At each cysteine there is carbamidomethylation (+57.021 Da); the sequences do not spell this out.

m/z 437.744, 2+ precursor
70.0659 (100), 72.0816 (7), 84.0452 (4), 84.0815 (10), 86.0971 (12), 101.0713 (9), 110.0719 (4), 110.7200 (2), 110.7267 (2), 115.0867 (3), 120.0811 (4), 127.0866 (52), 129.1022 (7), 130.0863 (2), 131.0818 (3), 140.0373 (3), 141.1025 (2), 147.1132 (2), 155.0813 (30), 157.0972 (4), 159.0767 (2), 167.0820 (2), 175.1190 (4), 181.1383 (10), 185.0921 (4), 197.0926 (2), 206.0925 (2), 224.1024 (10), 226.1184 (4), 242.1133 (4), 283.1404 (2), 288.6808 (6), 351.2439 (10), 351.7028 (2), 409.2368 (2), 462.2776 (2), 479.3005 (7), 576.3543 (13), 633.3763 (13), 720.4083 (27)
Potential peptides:
1) GPSGPQGIR[Label:13C(6)] (confidence 99%)
Mods: a heavy SILAC label on R9 | Formula: C30[13C]6H61N13O12 | Calculated monoisotopic mass: 873.4764 Da | Intensity explained: 85% | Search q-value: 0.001 | Observed mass: 873.473 Da
Interpreted peaks: P immonium 70.0659 | Q-17 immonium 84.0452 | L/I immonium 86.0971 | Q immonium 101.0713 | a2 127.0866 | b2 155.0813 | int(PS-28) 157.0972 | int(PS-18) 167.0820 | y1 181.1383 | int(PS) 185.0921 | b3-18 224.1024 | int(PQ) 226.1184 | b3 242.1133 | int(GPQ) 283.1404 | y5^2 288.6808 | y3 351.2439 | y7-18^2 351.7028 | y8^2 409.2368 | y4-17 462.2776 | y4 479.3005 | y5 576.3543 | y6 633.3763 | y7 720.4083

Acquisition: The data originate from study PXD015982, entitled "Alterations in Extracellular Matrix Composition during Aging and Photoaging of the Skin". Material from Homo sapiens was analysed. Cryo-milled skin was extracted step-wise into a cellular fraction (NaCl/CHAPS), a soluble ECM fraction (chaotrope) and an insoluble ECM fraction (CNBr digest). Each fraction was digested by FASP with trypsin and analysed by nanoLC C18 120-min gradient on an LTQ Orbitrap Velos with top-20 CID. Sample details: material: skin, forearm (sun-exposed). Proteins were cut into peptides with trypsin. Which instrument? LTQ Orbitrap Velos.